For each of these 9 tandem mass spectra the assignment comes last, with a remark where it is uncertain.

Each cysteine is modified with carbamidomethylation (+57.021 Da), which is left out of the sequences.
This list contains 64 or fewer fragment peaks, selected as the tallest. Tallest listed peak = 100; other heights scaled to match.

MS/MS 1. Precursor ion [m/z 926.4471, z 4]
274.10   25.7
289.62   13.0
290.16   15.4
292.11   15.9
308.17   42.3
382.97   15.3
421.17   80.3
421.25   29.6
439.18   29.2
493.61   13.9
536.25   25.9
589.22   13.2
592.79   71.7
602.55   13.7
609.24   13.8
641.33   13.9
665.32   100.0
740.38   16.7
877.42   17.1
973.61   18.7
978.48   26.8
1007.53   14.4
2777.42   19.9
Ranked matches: {"HAVIEDPDGHLISIAEIKTKSEEGFDMLGMFGTD": "tentative, 60%"}
Fragment annotation:
292.11 y3
439.18 y4
308.17 b3
421.25 b4
665.32 b6
536.25 b10^2
592.79 b11^2
274.10 y3-18
421.17 y4-18
609.24 y6-18
290.16 b3-18
740.38 b14-18^2

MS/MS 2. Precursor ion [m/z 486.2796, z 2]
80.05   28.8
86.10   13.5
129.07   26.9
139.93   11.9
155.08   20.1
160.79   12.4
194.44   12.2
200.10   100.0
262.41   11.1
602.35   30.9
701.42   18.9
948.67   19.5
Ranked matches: {"AGAAVAEALAK": "fairly confident, 90%"}
PTMs: none
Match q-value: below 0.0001
Order not fixed by the main ion series: A1-G2, A6-K11
Fragment annotation:
602.35 y6
701.42 y7
129.07 b2
200.10 b3
86.10 immonium L/I

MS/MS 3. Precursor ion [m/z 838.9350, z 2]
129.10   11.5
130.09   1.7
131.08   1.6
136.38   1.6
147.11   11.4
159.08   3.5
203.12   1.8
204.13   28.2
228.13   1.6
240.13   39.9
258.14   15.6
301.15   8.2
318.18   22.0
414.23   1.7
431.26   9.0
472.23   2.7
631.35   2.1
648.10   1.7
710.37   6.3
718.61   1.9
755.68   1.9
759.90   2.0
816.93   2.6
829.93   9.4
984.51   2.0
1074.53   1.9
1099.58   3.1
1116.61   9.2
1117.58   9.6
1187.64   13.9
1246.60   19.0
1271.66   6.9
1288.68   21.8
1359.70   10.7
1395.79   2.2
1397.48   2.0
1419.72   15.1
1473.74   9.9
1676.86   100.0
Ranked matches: {"GTVMTASERLAELNGK": "confident, 99%"}
PTMs: none
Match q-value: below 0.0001
Order not fixed by the main ion series: G1-T2, S7-L10
Fragment annotation:
147.11 y1
204.13 y2
318.18 y3
431.26 y4
631.35 y6
1116.61 y10
1187.64 y11
1288.68 y12
1419.72 y13
710.37 y13^2
759.90 y14^2
159.08 b2
258.14 b3
1117.58 b11
1246.60 b12
1359.70 b13
1473.74 b14
129.10 y1-18
130.09 y1-17
301.15 y3-17
414.23 y4-17
1271.66 y12-17
240.13 b3-18
472.23 b5-18
131.08 a2
829.93 p-18^2
1676.86 p
228.13 internal LN

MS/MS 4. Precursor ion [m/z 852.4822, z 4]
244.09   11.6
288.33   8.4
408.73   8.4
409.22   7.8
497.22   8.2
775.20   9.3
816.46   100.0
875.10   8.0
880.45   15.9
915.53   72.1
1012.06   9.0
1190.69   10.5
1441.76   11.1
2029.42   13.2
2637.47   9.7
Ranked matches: {"TVKPVFNLNDDIIRGVLAGINELVGEDKVLR": "tentative, 60%"}
Fragment annotation:
816.46 y7
408.73 y7^2
915.53 y8
1441.76 y26^2
1012.06 b19^2
244.09 internal NE

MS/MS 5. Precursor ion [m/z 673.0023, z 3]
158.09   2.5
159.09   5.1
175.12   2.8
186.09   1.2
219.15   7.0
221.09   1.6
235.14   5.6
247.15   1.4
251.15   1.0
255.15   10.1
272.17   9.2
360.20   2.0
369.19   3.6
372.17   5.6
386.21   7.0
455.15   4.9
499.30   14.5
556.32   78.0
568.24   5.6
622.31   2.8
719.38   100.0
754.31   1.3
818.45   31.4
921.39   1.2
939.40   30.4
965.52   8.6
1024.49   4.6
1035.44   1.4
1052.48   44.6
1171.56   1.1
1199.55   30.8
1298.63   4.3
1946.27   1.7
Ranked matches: {"NAWIHSDDIFVYGLNPR": "confident, 99%"}
PTMs: none
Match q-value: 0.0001
Order not fixed by the main ion series: N1-A2, I4-H5, S6-D8
Fragment annotation:
175.12 y1
272.17 y2
386.21 y3
499.30 y4
556.32 y5
719.38 y6
360.20 y6^2
818.45 y7
965.52 y8
186.09 b2
372.17 b3
622.31 b5
939.40 b8
1052.48 b9
1199.55 b10
1298.63 b11
255.15 y2-17
369.19 y3-17
158.09 a2
1024.49 a9
1171.56 a10
219.15 internal FV-28
221.09 internal YG
247.15 internal FV
251.15 internal IH
455.15 internal HSDD
159.09 immonium W

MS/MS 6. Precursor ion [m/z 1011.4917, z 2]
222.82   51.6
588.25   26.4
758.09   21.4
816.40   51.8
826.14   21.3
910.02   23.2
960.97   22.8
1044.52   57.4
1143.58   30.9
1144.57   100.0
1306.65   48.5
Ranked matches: {"LTDEEKYVLDGQQEAAGR": "fairly confident, 90%"}
PTMs: none
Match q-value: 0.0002
Order not fixed by the main ion series: L1-E5, L9-D10, G11-R18
Fragment annotation:
816.40 y8
1044.52 y10
1143.58 y11
1306.65 y12
588.25 b5

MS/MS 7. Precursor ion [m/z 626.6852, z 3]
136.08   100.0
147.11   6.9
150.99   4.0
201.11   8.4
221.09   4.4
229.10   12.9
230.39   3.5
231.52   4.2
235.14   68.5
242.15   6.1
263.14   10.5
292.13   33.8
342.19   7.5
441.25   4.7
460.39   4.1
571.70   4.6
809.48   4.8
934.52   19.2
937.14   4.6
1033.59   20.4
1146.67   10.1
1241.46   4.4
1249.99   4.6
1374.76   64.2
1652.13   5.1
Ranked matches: {"VYGALPMLVSDESLKKK": "fairly confident, 90%"}
PTMs: none
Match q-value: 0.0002
Order not fixed by the main ion series: V1-Y2, G3-L5, P6-M7, S10-K16
Fragment annotation:
147.11 y1
934.52 y8
1033.59 y9
1146.67 y10
1374.76 y12
263.14 b2
235.14 a2
201.11 internal PM-28
221.09 internal YG
229.10 internal PM
242.15 internal GAL
292.13 internal YGA
342.19 internal LPM
441.25 internal PMLV
136.08 immonium Y

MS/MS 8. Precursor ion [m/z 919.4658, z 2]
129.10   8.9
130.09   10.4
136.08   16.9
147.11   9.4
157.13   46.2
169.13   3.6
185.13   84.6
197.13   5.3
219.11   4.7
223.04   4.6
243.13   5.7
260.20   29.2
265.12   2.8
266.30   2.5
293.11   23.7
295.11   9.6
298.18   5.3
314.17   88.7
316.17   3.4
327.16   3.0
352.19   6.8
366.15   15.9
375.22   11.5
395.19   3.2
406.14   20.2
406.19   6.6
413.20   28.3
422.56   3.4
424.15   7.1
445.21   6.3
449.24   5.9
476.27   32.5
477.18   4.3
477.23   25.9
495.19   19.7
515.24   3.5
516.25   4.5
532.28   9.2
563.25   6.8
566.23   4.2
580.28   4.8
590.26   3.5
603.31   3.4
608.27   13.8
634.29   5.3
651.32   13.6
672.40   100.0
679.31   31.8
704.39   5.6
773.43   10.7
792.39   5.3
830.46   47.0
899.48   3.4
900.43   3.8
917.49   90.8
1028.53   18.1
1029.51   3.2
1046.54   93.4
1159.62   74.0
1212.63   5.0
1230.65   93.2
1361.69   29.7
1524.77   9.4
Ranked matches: {"ALEYMALESGTPVTDIK": "confident, 99%"}
PTMs: none
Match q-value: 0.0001
Order not fixed by the main ion series: A1-L2, P12-V13
Fragment annotation:
147.11 y1
260.20 y2
375.22 y3
476.27 y4
672.40 y6
773.43 y7
830.46 y8
917.49 y9
1046.54 y10
1159.62 y11
1230.65 y12
1361.69 y13
1524.77 y14
185.13 b2
314.17 b3
477.23 b4
608.27 b5
679.31 b6
792.39 b7
129.10 y1-18
130.09 y1-17
899.48 y9-18
1028.53 y10-18
1029.51 y10-17
590.26 b5-18
157.13 a2
449.24 a4
580.28 a5
651.32 a6
169.13 internal PV-28
197.13 internal PV
243.13 internal LE
265.12 internal EY-28
293.11 internal EY
295.11 internal YM
298.18 internal TPV
316.17 internal MAL
366.15 internal YMA
406.14 internal EYM-18
406.19 internal LEY
413.20 internal PVTD
424.15 internal EYM
445.21 internal MALE
495.19 internal EYMA
136.08 immonium Y

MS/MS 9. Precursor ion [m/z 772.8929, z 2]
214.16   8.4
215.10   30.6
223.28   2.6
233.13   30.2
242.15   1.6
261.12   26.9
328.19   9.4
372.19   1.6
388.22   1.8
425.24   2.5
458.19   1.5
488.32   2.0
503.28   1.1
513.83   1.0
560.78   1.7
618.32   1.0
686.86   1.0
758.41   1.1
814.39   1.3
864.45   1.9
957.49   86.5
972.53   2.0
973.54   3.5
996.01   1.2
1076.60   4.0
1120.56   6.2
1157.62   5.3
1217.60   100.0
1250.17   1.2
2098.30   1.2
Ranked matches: {"DVIPYPEIDVEQK": "confident, 99%"}
PTMs: none
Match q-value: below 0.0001
Order not fixed by the main ion series: D1-V2, P6-E7, V10-K13
Fragment annotation:
503.28 y4
618.32 y5
957.49 y8
1120.56 y9
560.78 y9^2
1217.60 y10
215.10 b2
328.19 b3
425.24 b4
814.39 b7
233.13 internal PY-28
261.12 internal PY

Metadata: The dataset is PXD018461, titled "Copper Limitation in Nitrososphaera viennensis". This sample is of Nitrososphaera viennensis EN76 origin. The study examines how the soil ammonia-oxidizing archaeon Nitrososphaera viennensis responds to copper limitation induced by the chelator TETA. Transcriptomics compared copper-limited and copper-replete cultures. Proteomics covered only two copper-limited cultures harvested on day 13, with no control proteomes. Enzyme: trypsin. Recorded on Q Exactive Plus. Where isotope peaks gave a fragment's charge, it was converted to its singly charged m/z.